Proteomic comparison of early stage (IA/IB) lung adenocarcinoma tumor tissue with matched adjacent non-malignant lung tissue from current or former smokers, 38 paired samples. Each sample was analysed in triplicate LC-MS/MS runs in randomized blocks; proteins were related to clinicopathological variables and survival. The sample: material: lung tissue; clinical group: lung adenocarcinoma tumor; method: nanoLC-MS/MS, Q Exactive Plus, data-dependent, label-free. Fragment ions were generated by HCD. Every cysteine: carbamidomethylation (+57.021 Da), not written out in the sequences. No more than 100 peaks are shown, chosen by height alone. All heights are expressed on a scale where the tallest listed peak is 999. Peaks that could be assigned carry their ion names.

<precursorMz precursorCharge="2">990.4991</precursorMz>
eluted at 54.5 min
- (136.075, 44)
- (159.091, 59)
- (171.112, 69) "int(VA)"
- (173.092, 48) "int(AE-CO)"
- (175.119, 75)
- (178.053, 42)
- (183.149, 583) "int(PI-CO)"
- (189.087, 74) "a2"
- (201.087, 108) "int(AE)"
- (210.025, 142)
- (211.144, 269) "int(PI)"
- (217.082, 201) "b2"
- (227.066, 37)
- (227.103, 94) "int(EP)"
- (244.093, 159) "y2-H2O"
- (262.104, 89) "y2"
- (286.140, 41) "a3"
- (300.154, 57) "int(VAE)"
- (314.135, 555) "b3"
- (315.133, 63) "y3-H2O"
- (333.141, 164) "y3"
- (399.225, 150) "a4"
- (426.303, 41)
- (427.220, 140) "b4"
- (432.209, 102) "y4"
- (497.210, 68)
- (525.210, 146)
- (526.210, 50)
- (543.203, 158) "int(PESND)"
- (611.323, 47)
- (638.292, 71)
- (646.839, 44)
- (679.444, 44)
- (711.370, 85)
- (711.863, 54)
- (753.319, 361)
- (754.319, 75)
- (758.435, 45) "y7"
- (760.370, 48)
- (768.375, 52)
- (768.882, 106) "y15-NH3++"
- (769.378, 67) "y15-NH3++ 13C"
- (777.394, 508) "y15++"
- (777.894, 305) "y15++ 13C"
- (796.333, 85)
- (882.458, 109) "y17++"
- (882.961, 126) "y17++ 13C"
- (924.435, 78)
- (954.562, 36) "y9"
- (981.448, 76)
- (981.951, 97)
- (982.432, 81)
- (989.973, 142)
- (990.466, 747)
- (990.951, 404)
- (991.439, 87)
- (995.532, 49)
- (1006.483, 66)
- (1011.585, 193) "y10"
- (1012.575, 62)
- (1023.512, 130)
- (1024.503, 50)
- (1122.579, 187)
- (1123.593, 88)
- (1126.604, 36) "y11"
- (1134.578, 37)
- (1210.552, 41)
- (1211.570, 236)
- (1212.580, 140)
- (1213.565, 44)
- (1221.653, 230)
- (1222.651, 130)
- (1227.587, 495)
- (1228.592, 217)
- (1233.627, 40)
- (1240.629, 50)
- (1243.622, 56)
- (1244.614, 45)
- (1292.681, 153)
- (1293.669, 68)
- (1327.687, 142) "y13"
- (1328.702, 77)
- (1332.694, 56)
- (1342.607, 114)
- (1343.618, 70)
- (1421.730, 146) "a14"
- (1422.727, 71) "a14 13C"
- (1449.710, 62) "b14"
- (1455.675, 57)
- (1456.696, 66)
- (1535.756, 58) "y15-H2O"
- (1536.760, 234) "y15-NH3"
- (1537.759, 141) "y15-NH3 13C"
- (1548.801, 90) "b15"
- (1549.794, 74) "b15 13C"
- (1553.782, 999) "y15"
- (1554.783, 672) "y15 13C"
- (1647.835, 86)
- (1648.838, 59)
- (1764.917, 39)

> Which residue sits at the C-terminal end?
Asparagine, N.

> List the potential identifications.
SEPIPESNDGPVKVVVAEN
Reliability: confident

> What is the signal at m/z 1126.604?
That's y11 at m/z 1126.604, in other words the last 11 residues (DGPVKVVVAEN), charge 1+.

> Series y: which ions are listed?
y2, y3, y4, y7, y9, y10, y11, y13, y15 and y17.

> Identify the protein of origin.
Protein disulfide-isomerase A3 (PDIA3, P30101), residues 367 to 385.

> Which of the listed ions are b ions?
b2, b3, b4, b14 and b15.